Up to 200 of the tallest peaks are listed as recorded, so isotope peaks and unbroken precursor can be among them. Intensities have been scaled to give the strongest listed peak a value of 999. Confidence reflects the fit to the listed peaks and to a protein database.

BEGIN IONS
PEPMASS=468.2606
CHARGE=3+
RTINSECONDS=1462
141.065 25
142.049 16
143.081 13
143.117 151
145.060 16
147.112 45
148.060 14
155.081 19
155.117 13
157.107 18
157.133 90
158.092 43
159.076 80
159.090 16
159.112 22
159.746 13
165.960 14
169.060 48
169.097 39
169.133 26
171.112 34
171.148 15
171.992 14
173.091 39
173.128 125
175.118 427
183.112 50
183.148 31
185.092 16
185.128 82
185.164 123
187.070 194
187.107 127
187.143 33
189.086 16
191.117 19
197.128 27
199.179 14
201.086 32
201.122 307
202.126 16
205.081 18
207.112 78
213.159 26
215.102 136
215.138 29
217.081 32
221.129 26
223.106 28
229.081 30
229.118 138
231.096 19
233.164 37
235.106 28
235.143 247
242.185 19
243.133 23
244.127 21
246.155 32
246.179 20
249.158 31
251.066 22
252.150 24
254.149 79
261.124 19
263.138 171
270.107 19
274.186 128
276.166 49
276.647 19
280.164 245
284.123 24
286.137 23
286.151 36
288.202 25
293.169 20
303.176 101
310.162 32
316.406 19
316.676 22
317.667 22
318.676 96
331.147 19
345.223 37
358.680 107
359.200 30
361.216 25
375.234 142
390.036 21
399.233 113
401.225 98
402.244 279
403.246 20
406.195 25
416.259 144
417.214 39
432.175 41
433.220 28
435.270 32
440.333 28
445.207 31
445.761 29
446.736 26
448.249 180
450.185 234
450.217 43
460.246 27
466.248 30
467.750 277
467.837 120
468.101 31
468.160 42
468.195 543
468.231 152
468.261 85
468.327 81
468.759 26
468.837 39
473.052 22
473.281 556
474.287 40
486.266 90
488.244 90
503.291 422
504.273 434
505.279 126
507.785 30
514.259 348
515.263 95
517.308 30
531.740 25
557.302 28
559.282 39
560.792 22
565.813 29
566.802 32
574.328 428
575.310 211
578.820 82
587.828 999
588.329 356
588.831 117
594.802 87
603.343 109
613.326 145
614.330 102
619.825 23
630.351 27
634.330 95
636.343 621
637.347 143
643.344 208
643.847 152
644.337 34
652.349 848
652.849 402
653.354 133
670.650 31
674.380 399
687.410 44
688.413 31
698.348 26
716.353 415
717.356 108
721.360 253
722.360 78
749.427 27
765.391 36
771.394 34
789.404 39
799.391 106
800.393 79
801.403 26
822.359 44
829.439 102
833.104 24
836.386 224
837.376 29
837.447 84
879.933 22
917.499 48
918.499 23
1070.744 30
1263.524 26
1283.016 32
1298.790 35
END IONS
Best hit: VQ[Deamidated]TRTQ[Deamidated]IASLQR
Conf.: 99%
PTMs: deamidation on Q2 and deamidation on Q6 | Calculated monoisotopic mass: 1401.7576 Da | Backbone bonds with an ion: 9 of 11 | Observed mass: 1401.760 Da | Residues the ladder does not order: T3-R4, T5-Q6
Matched peaks: 587.83 (y10(2+)) | 652.35 (y11(2+)) | 574.33 (y5) | 175.12 (y1) | 503.29 (y4) | 716.35 (b6) | 652.85 (y11(2+)+i) | 588.33 (y10(2+)+i) | 201.12 (a2) | 643.34 (y11-H2O(2+)) | 643.85 (y11-H2O(2+)+i) | 416.26 (y3) | 229.12 (b2) | 653.35 (y11(2+)+2i) | 588.83 (y10(2+)+2i) | 399.23 (y3-NH3) | 717.36 (b6+i) | 358.68 (b6(2+)) | 829.44 (b7) | 303.18 (y2) | 488.24 (Q[Deamidated]TRT internal) | 486.27 (b4) | 468.26 (precursor(3+)) | 578.82 (y10-H2O(2+)) | 917.50 (y8) | 687.41 (y6) | 158.09 (y1-NH3) | 286.15 (y2-NH3) | 688.41 (y6+i) | 359.20 (TRT internal) | 557.30 (y5-NH3) | 698.35 (b6-H2O) | 252.15 (y4(2+)) | 918.50 (y8+i) | 157.11 (y1-H2O) | 202.13 (a2+i)

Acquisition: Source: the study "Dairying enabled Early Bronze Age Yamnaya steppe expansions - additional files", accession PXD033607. Experimental condition: organism: Homo sapiens; material: dental calculus. Digestion was done with trypsin. Fragment spectra were generated by HCD and measured on Q Exactive HF.